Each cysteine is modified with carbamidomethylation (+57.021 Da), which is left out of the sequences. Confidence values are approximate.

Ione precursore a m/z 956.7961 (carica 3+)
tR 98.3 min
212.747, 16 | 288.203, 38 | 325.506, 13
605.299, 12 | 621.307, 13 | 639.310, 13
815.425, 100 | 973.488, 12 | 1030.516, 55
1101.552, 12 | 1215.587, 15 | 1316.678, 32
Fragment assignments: y2 at 288.203; y5 at 605.299; y7 at 815.425; y9 at 973.488; y10 at 1030.516; y11 at 1101.552; y12 at 1215.587; b6 at 639.310; b6-H2O at 621.307
Candidate: AFFTTAISAEGQDAAATNAGSAPISDDLR
Confidence: 90%
Modifications: none
Formula: C122H190N34O46
Theoretical neutral mass: 2867.3573 Da
Mass error: +3.2 ppm
Matched intensity: 82%
Bonds covered: 8 of 28
Stretches of unproven order: A1-A6, I7-T17, S21-A22, P23-I24, S25-D27, L28-R29

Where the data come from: Sample: Microbacterium sp. The sample: strain: Viu2A. Peptides were generated by digestion with trypsin. Instrument of acquisition: Q Exactive HF.